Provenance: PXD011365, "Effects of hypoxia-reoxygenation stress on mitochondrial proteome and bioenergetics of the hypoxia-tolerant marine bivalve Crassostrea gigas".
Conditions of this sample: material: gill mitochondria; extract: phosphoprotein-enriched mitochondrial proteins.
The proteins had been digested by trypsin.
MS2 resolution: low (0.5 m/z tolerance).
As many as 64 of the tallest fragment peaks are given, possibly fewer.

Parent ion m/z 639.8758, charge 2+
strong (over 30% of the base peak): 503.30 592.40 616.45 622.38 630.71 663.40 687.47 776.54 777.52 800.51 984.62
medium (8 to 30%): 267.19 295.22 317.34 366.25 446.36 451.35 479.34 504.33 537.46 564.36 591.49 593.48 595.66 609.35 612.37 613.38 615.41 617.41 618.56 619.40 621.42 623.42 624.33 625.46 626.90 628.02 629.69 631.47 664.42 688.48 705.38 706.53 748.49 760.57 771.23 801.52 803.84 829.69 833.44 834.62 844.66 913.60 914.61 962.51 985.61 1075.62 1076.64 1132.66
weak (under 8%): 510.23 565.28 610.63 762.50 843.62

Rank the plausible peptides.
FFALLALGEIGK
Probability correct: 0.99

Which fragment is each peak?
267.19 -> a2 | 295.22 -> b2 | 317.34 -> y3 | 366.25 -> b3 | 446.36 -> y4 | 451.35 -> a4 | 479.34 -> b4 | 503.30 -> y5 | 504.33 -> y5 M+1 | 564.36 -> a5 | 592.40 -> b5 | 593.48 -> b5 M+1 | 616.45 -> y6 | 617.41 -> y6 M+1 | 630.71 -> p-H2O 2+ | 663.40 -> b6 | 664.42 -> b6 M+1 | 687.47 -> y7 | 688.48 -> y7 M+1 | 748.49 -> a7 | 776.54 -> b7 | 777.52 -> b7 M+1 | 800.51 -> y8 | 801.52 -> y8 M+1 | 833.44 -> b8 | 913.60 -> y9 | 914.61 -> y9 M+1 | 962.51 -> b9 | 984.62 -> y10 | 985.61 -> y10 M+1 | 1075.62 -> b10 | 1076.64 -> b10 M+1 | 1132.66 -> b11

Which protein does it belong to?
Cullin-associated NEDD8-dissociated protein 1 (CGI_10008933, K1PK85), residues 834 to 845 (shared; other genes: 1).

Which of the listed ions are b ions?
b2, b3, b4, b5, b6, b7, b8, b9, b10 and b11.